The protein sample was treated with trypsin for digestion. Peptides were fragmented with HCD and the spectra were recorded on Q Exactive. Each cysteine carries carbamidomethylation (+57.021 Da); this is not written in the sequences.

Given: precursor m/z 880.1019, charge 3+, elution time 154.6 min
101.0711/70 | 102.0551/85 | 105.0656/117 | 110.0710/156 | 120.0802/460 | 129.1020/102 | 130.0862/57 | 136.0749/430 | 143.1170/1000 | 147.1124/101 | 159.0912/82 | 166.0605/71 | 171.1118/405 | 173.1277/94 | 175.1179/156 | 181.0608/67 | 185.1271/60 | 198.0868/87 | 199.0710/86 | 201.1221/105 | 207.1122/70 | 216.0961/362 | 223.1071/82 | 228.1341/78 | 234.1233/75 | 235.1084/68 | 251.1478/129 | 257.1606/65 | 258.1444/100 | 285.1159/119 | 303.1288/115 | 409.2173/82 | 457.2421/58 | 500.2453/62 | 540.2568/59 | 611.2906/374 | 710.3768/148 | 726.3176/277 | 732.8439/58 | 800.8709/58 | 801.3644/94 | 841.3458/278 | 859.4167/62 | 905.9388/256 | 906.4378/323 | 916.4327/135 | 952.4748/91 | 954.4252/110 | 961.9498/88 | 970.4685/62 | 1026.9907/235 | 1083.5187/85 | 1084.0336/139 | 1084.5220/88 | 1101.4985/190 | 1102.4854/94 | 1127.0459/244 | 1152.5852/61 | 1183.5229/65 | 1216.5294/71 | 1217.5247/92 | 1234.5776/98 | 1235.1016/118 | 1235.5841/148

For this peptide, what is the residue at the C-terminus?
That is arginine (R).

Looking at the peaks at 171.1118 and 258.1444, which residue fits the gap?
Gap: 87.0326 | Match: serine (S) | Residue mass: 87.0320

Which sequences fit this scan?
GISQSINQPIRDLDFLDDAMSFR [very strong]

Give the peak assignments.
Imm-Q at 101.07 | Imm-F at 120.08 | a2 at 143.12 | b2 at 171.11 | internal IS-CO at 173.13 | y1 at 175.12 | internal SQ-H2O at 198.09 | internal IS at 201.12 | internal SF-CO at 207.11 | internal SQ at 216.10 | internal IN at 228.13 | internal SF at 235.11 | b3 at 258.14 | internal SQS-H2O at 285.12 | internal SQS at 303.13 | y3 at 409.22 | internal RDLD at 500.25 | y4 at 540.26 | y5 at 611.29 | internal PIRDLD at 710.38 | y6 at 726.32 | y13++ at 800.87 | y7 at 841.35 | y15++ at 905.94 | y15++ isotope at 906.44 | y8 at 954.43 | y17++ at 1026.99 | y9 at 1101.50 | y19++ at 1127.05 | y10 at 1216.53 | y10 isotope at 1217.52

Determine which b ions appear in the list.
b2 and b3.

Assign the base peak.
That's a2 at m/z 143.1170, in other words the first 2 residues (GI), charge 1+, minus CO.